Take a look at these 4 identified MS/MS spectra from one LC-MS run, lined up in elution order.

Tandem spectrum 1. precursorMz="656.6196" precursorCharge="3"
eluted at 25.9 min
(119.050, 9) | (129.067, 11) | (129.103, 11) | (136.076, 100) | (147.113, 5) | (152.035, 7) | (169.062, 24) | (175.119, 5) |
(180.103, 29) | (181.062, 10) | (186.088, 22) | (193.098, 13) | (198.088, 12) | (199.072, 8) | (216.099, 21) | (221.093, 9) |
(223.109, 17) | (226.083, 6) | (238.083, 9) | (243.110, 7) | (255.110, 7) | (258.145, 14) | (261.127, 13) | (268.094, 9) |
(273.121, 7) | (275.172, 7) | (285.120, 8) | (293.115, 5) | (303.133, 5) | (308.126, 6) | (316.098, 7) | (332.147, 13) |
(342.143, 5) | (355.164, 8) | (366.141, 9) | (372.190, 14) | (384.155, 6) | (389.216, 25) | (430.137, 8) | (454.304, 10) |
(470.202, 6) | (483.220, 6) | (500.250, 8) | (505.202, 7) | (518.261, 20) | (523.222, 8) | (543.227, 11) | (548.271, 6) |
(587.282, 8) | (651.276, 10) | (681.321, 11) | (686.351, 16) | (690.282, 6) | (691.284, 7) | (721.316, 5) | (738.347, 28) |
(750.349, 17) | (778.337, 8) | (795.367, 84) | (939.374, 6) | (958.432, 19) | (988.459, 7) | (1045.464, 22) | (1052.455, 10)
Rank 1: GQSQSGYSQSYGGYENQK
Probability correct: 99%
Other possibilities: n/a
Calculated mass: 1966.8293 Da
Bond coverage: 11 of 17
Order not fixed by the main ion series: G1-Q2, Q4-Q9
Peak labels:
147.113	y1
275.172	y2
389.216	y3
518.261	y4
681.321	y5
738.347	y6
795.367	y7
958.432	y8
1045.464	y9
186.088	b2
273.121	b3
129.103	y1-H2O
258.145	y2-NH3
372.190	y3-NH3
500.250	y4-H2O
721.316	y6-NH3
778.337	y7-NH3
169.062	b2-NH3
255.110	b3-H2O
384.155	b4-NH3
470.202	b5-H2O
690.282	b7-H2O
193.098	internal-GY-CO
198.088	internal-QS-H2O
216.099	internal-QS
221.093	internal-GY
243.110	internal-NQ
285.120	internal-SQS-H2O
293.115	internal-YE
303.133	internal-SQS
308.126	internal-SGY
136.076	Y immonium

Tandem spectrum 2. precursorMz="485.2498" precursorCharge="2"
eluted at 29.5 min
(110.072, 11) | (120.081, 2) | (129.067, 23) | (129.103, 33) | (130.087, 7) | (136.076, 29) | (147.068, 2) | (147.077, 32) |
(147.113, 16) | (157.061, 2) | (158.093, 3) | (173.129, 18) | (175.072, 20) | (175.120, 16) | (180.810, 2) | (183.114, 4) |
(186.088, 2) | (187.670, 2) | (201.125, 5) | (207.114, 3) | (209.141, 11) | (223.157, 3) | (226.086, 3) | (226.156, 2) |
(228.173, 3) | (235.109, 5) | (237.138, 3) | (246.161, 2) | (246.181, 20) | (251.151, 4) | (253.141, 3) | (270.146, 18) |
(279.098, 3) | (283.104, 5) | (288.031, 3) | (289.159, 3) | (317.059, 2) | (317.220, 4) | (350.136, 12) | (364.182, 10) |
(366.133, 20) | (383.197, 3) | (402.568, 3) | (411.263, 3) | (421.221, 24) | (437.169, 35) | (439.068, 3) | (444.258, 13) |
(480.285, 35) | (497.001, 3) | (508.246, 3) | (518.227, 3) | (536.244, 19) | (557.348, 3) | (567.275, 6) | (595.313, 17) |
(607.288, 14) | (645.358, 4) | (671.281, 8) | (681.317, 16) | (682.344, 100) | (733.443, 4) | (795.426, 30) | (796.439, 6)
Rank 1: SSISDYAVK
Probability correct: 99%
Other possibilities: n/a
Calculated mass: 968.4815 Da
Bond coverage: 7 of 8
Order not fixed by the main ion series: none
Peak labels:
147.113	y1
246.181	y2
317.220	y3
480.285	y4
595.313	y5
682.344	y6
795.426	y7
175.072	b2
129.103	y1-H2O
130.087	y1-NH3
228.173	y2-H2O
157.061	b2-H2O
270.146	b3-H2O
147.077	a2
173.129	internal-SI-CO
183.114	internal-SI-H2O
201.125	internal-SI
207.114	internal-YA-CO
235.109	internal-YA
279.098	internal-DY
350.136	internal-DYA
366.133	internal-SDY
437.169	internal-SDYA
136.076	Y immonium

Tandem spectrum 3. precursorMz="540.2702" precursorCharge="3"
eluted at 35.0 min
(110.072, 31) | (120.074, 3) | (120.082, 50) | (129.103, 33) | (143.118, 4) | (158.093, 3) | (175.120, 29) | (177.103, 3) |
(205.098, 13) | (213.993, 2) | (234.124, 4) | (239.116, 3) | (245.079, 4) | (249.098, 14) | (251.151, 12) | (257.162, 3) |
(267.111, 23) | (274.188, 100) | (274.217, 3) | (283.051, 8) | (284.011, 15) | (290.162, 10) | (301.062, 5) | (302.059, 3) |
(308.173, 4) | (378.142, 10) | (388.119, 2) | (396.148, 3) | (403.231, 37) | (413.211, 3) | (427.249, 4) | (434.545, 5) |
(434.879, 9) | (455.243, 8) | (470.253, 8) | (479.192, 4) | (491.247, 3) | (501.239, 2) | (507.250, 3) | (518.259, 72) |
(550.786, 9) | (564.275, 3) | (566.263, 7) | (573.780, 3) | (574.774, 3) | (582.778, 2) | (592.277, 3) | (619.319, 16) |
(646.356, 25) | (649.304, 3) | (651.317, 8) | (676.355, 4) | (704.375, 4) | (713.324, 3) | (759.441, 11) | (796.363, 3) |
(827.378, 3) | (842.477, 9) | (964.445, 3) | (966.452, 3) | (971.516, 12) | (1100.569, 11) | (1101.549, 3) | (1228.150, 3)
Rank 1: FGIHEEM[Oxidation]LKDEVR
Probability correct: 99%
Other possibilities: n/a
Calculated mass: 1617.7821 Da
Bond coverage: 11 of 12
Order not fixed by the main ion series: none
Peak labels:
175.120	y1
274.188	y2
403.231	y3
518.259	y4
646.356	y5
759.441	y6
651.317	y10^2
434.545	y10^3
491.247	y12^3
205.098	b2
455.243	b4
713.324	b6
1101.549	b9
158.093	y1-NH3
257.162	y2-NH3
842.477	y7-CH4SO
971.516	y8-CH4SO
1100.569	y9-CH4SO
573.780	y9-H2O^2
619.319	y10-CH4SO^2
796.363	b7-CH4SO
177.103	a2
427.249	a4
239.116	internal-HE-CO
245.079	internal-DE
249.098	internal-HE-H2O
251.151	internal-IH
267.111	internal-HE
308.173	internal-GIH
110.072	H immonium
120.082	F immonium

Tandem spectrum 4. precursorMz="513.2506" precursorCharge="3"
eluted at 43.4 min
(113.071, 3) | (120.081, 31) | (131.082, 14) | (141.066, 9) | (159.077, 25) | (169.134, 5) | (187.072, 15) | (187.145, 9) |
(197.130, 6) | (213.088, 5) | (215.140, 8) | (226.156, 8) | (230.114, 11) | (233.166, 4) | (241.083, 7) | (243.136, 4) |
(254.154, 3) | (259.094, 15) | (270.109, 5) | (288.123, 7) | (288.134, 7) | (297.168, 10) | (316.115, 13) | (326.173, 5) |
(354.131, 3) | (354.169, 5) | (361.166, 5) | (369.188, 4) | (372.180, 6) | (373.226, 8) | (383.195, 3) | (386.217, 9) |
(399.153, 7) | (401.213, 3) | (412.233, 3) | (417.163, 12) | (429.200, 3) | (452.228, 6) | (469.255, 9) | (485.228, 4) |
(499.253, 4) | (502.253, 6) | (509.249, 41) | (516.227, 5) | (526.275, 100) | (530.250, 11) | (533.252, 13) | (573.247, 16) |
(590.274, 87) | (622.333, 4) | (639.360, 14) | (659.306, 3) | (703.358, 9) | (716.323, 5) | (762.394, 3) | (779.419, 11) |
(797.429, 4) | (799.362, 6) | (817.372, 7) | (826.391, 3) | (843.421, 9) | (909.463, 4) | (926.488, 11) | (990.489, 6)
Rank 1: TGEEIFGTIGM[Oxidation]RPN
Probability correct: 99%
Other possibilities: n/a
Calculated mass: 1536.7242 Da
Bond coverage: 9 of 13
Order not fixed by the main ion series: T1-G2, F6-T8, P13-N14
Peak labels:
230.114	y2
386.217	y3
533.252	y4
590.274	y5
703.358	y6
159.077	b2
288.123	b3
417.163	b4
530.250	b5
213.088	y2-NH3
369.188	y3-NH3
469.255	y4-CH4SO
516.227	y4-NH3
526.275	y5-CH4SO
573.247	y5-NH3
639.360	y6-CH4SO
797.429	y8-CH4SO
843.421	y8-H2O
990.489	y9-H2O
141.066	b2-H2O
270.109	b3-H2O
399.153	b4-H2O
659.306	b6-H2O
716.323	b7-H2O
817.372	b8-H2O
131.082	a2
502.253	a5
187.072	internal-GE
187.145	internal-TI-CO
197.130	internal-TI-H2O
215.140	internal-TI
241.083	internal-EE-H2O
243.136	internal-EI
259.094	internal-EE
316.115	internal-GEE
354.169	internal-EEI-H2O
361.166	internal-GM[Oxidation]R
372.180	internal-EEI
429.200	internal-GEEI
120.081	F immonium

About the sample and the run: The analysed material came from Homo sapiens. Peptides were fragmented with HCD.